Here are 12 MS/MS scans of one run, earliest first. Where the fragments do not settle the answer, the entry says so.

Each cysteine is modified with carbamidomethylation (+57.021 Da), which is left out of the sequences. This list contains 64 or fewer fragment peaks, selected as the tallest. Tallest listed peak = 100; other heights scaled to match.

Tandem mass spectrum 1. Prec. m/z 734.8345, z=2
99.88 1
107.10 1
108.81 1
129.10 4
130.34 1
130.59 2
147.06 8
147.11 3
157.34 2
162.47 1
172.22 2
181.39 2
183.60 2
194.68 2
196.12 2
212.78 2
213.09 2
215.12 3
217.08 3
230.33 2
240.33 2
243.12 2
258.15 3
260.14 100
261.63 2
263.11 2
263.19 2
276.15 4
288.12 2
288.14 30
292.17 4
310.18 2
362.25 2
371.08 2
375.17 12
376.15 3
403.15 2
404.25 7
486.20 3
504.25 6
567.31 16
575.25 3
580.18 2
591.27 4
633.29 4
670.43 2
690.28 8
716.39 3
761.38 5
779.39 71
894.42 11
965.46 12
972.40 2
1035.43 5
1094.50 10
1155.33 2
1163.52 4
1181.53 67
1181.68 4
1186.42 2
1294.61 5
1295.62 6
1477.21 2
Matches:
#1 [Carbamyl]-MLSEADPDYKEK | probable, 85%
Modified residues: carbamylation on the N-terminus; Theoretical neutral mass: 1467.6552 Da; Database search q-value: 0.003; Observed mass: 1467.654 Da
Ions assigned:
260.14  a2
779.39  y6
1181.53  y10
288.14  b2
567.31  y4
965.46  y8
375.17  b3
894.42  y7
1094.50  y9
147.06  a1
690.28  b6
404.25  y3
504.25  internal PDYK
1295.62  y11 M+1
1294.61  y11
761.38  y6-H2O
276.15  y2
1163.52  y10-H2O
591.27  y10^2+
633.29  internal PDYKE
129.10  y1-H2O
292.17  internal YK
486.20  b4-H2O
376.15  internal PDY
217.08  internal SE
147.11  y1
258.15  y2-H2O
575.25  b5
288.12  internal SEA
213.09  internal DP
403.15  internal SEAD

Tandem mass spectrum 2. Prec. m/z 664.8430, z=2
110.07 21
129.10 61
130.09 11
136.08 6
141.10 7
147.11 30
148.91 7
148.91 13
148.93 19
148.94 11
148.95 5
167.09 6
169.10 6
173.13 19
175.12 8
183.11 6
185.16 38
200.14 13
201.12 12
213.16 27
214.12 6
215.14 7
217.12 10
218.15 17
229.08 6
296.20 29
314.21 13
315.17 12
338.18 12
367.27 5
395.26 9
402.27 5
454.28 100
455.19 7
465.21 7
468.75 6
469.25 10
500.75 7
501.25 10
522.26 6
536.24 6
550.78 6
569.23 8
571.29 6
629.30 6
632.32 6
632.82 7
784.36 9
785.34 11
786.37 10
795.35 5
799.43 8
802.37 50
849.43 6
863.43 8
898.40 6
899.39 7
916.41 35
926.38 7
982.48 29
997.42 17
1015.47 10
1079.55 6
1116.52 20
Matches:
#1 VLTVNP[Oxidation]NNENAK | likely, 70%
Observed mass: 1327.671 Da
Ions assigned:
129.10  y1-H2O
802.37  y7
185.16  a2
916.41  y8
147.11  y1
296.20  b3-H2O
213.16  b2
1116.52  y10
218.15  y2
314.21  b3
200.14  y2-H2O
201.12  y2-NH3
315.17  y3-NH3
130.09  y1-NH3
785.34  y7-NH3
1015.47  y9
784.36  y7-H2O
395.26  b4-H2O
899.39  y8-NH3
898.40  y8-H2O

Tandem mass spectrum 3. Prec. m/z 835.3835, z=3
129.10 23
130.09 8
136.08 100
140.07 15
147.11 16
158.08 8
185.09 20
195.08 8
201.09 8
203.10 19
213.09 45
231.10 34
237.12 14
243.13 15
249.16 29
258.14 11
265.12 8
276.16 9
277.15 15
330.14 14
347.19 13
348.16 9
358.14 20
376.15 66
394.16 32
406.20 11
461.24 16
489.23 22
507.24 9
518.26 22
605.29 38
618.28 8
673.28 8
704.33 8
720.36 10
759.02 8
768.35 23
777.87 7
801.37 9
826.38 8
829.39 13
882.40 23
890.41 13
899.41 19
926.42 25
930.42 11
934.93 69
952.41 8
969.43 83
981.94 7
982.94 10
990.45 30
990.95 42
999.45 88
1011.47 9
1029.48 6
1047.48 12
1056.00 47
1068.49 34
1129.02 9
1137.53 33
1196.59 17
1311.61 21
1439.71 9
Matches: no peptide assigned
Observed mass: 2503.129 Da

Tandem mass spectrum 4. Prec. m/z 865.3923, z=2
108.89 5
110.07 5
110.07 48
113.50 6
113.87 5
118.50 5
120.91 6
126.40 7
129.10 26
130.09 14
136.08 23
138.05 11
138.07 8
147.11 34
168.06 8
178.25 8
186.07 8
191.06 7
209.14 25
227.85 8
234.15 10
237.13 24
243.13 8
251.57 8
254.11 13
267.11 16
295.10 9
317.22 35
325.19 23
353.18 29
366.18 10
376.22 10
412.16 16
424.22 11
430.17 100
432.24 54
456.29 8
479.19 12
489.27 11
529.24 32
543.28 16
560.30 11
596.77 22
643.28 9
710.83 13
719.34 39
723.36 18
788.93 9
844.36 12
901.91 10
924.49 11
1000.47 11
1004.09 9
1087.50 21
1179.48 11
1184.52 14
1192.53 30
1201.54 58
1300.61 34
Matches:
#1 YEHVNSNYYQN[Deamidated]GIK | confident, 99%
Modified residues: deamidation on N11; Theoretical neutral mass: 1728.7744 Da; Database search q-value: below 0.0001; Observed mass: 1728.770 Da
Ions assigned:
430.17  b3
1201.54  y10
432.24  y4
110.07  H immonium
719.34  y12^2+
317.22  y3
1300.61  y11
147.11  y1
529.24  b4
129.10  y1-H2O
209.14  internal HV-CO
237.13  internal HV
136.08  Y immonium
1087.50  y9
723.36  y6
412.16  b3-H2O
543.28  y5-NH3
267.11  internal EH
1184.52  y10-NH3
130.09  y1-NH3
710.83  y12-NH3^2+
479.19  internal NSNY
844.36  b7
560.30  y5
1000.47  y8
366.18  internal EHV
643.28  b5

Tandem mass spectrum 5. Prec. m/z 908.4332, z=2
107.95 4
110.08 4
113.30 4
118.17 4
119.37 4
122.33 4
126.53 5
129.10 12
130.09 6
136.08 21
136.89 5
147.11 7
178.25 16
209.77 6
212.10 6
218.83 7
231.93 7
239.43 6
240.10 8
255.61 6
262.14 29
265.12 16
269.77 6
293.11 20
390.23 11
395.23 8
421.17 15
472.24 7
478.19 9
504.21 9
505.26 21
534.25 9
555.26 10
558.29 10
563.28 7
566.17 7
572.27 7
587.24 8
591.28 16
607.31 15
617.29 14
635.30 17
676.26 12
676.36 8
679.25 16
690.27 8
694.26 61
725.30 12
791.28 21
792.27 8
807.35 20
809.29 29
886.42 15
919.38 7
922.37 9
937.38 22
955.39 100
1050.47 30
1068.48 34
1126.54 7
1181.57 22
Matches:
#1 YEQTLILPDDVDKDK and an aluminium ion in place of three protons (+23.958 Da), position not fixed by the fragments | probable, 90%
Observed mass: 1814.852 Da
Ions assigned:
955.39  y8
694.26  internal PD[Cation:Al]DVDK
1068.48  y9
1050.47  y9-H2O
262.14  y2
1181.57  y10
937.38  y8-H2O
136.08  Y immonium
505.26  y4
293.11  b2
635.30  b5
265.12  a2
591.28  y10^2+
607.31  a5
421.17  b3
617.29  b5-H2O
129.10  y1-H2O
390.23  y3
504.21  b4-H2O
472.24  internal EQTL
147.11  y1
566.17  internal PD[Cation:Al]DVD
130.09  y1-NH3

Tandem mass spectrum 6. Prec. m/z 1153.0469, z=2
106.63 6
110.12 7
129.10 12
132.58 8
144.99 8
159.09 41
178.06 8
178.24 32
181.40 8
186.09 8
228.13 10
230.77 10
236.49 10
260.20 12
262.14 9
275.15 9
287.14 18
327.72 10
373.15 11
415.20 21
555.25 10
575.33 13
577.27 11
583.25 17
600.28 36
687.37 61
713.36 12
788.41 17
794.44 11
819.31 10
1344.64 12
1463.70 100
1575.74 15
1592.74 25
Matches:
#1 IDWANIEPTYNAETPAEKN[Deamidated]K | probable, 85%
Modified residues: deamidation on N19; Theoretical neutral mass: 2304.0910 Da; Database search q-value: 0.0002; Observed mass: 2304.079 Da
Ions assigned:
1463.70  y13
687.37  y6
159.09  W immonium
600.28  b5
1592.74  y14
415.20  b3
583.25  b5-NH3
788.41  y7
129.10  y1-H2O
713.36  b6
373.15  internal DWA
228.13  internal NI
262.14  y2
186.09  internal AN

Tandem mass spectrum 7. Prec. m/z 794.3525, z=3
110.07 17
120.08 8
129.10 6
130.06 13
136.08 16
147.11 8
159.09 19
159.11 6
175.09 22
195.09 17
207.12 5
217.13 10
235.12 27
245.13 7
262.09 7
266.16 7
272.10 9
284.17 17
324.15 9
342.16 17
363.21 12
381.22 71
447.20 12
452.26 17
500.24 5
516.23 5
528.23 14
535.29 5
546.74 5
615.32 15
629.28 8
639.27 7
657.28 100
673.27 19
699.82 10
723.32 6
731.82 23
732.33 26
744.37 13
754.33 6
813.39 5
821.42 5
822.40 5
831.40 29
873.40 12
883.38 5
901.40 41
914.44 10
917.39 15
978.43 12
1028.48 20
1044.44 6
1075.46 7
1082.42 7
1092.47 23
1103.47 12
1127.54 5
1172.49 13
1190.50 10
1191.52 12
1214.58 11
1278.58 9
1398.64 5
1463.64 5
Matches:
#1 HGFWEPFW[Oxidation]SVNM[Oxidation]SEYAPHK | likely, 75%
Observed mass: 2380.036 Da
Ions assigned:
657.28  b5
381.22  y3
901.40  b7
831.40  y7
235.12  internal PH
732.33  y12-H2O^2+ M+1
731.82  y12-H2O^2+
1092.47  y9
1028.48  y9-CH4SO
159.09  W immonium
452.26  y4
195.09  b2
284.17  y2
110.07  H immonium
342.16  b3
136.08  Y immonium
615.32  y5
528.23  b4
1172.49  b9-H2O
744.37  y6
447.20  internal PFW[Oxidation]
363.21  y3-H2O
1103.47  b8
873.40  a7
978.43  y8
1214.58  y11-CH4SO
914.44  y8-CH4SO
1190.50  b9
217.13  internal PF-CO
324.15  b3-H2O
1278.58  y11
629.28  a5
147.11  y1
120.08  F immonium
639.27  b5-H2O
1075.46  y9-NH3
262.09  internal NM[Oxidation]
245.13  internal PF
266.16  y2-H2O
754.33  b6
129.10  y1-H2O
1127.54  y10-CH4SO
546.74  y9^2+
500.24  a4
813.39  y7-H2O
207.12  internal PH-CO
883.38  b7-H2O

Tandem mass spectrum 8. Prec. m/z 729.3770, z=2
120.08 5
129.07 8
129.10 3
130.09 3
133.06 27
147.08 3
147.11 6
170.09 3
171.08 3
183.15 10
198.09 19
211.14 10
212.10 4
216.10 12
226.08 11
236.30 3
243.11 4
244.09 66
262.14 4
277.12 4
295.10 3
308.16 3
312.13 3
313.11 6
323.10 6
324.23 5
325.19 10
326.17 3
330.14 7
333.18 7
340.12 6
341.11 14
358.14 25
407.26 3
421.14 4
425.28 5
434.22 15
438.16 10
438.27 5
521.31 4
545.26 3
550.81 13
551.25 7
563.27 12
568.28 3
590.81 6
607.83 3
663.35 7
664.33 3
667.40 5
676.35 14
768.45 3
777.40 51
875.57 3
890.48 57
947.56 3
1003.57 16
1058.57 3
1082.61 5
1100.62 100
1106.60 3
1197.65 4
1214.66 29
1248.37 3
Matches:
#1 NQ[Deamidated]NPIITLETADK | likely, 70%
#2 N[Deamidated]QNPIITLETADK | unlikely, 30%
The peaks do not settle the modification site.
Protein match: Large ribosomal subunit protein uL6 (rplF, A0A2A6EDS4); Observed mass: 1456.739 Da
Ions assigned (best match):
1100.62  y10
244.09  b2
890.48  y8
777.40  y7
1214.66  y11
358.14  b3
1003.57  y9
434.22  y4
676.35  y6
341.11  b3-NH3
550.81  y10^2+
563.27  y5
216.10  a2
226.08  b2-H2O
438.16  b4-NH3
325.19  internal NPI
211.14  internal PI
183.15  internal PI-CO
333.18  y3
663.35  b6-H2O
330.14  a3
551.25  b5-NH3
340.12  b3-H2O
147.11  y1
667.40  internal PIITLE
1082.61  y10-H2O
438.27  internal NPII
324.23  internal PII
425.28  internal PIIT
212.10  internal NP
262.14  y2
568.28  b5
607.83  y11^2+
545.26  y5-H2O
129.10  y1-H2O
664.33  b6-NH3
130.09  y1-NH3

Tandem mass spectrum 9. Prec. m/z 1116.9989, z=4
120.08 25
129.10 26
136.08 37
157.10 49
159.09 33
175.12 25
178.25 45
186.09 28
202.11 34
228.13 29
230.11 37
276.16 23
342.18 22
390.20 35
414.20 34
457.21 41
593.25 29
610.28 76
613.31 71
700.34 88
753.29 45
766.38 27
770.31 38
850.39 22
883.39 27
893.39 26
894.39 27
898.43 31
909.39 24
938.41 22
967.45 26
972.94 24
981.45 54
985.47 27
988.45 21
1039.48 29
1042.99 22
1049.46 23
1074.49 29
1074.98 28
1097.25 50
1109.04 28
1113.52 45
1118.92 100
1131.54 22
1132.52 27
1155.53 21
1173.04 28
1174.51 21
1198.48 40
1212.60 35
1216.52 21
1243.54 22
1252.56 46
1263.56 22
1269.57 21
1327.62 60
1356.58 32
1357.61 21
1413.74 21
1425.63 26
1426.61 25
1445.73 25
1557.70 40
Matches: none found
Observed mass: 4463.966 Da

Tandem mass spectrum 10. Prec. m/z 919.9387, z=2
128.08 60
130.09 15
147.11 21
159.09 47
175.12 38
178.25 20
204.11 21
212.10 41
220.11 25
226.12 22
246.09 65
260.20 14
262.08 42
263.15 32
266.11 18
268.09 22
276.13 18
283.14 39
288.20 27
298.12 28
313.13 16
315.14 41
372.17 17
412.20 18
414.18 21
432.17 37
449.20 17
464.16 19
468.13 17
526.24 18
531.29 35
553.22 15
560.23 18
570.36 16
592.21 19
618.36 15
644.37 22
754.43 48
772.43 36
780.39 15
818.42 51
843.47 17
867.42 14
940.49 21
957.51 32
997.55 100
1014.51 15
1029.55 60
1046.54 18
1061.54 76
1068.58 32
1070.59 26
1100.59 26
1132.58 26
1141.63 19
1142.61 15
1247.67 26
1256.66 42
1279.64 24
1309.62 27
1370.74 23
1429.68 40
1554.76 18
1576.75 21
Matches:
#1 MNWQFAPQW[Dioxidation]NLMLK | likely, 75%
#2 MNW[Dioxidation]QFAPQWNLMLK | unlikely, 5%
The peaks do not settle the modification site.
Observed mass: 1837.863 Da
Ions assigned (best match):
1061.54  y8
246.09  b2
159.09  W immonium
432.17  b3
1132.58  y9
1279.64  y10
147.11  y1
1576.75  y12-NH3
560.23  b4
130.09  y1-NH3
618.36  y5
260.20  y2

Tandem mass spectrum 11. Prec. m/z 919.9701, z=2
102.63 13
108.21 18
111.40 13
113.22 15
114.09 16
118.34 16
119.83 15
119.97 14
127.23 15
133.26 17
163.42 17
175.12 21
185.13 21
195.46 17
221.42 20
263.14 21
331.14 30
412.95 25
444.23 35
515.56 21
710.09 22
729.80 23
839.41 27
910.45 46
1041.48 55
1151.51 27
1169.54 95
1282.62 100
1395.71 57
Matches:
#1 LAMQIIQMAGMYLGE[Methyl]R | likely, 80%
Observed mass: 1837.926 Da
Ions assigned:
1282.62  y11
1169.54  y10
1395.71  y12
1041.48  y9
910.45  y8
444.23  b4
331.14  internal AMQ
839.41  y7
185.13  b2
175.12  y1

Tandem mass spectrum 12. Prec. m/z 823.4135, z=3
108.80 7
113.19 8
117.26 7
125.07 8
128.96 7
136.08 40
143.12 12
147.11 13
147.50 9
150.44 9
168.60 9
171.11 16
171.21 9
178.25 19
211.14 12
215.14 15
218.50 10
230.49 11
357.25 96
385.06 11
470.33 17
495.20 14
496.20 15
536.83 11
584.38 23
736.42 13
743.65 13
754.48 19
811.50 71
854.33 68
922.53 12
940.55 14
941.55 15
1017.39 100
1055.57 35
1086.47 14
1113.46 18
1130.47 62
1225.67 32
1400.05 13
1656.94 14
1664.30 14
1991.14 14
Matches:
#1 LENPFDNYIIGLDEGAVNIPLK, carrying an aluminium ion in place of three protons (+23.958 Da) at an undetermined site | possible, 45%
#2 LENPFDNYILGLDEGAVNIPLK and an aluminium ion in place of three protons (+23.958 Da), position not fixed by the fragments | possible, 45%
Leucine and isoleucine cannot be told apart here.
Observed mass: 2467.219 Da
Ions assigned (best match):
1017.39  b8
357.25  y3
811.50  y8
854.33  b7
1130.47  b9
136.08  Y immonium
1055.57  y10
1225.67  y12
584.38  y5
754.48  y7
470.33  y4
171.11  internal IG
941.55  y9 M+1
940.55  y9
147.11  y1
211.14  internal IP
922.53  y9-H2O
143.12  internal IG-CO

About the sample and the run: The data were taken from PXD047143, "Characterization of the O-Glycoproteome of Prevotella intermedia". The sample originates from Prevotella intermedia ATCC 25611 = DSM 20706. Experimental condition: strain: ATCC 25611. Proteolytic enzyme: trypsin. Data were collected on Orbitrap Fusion Lumos.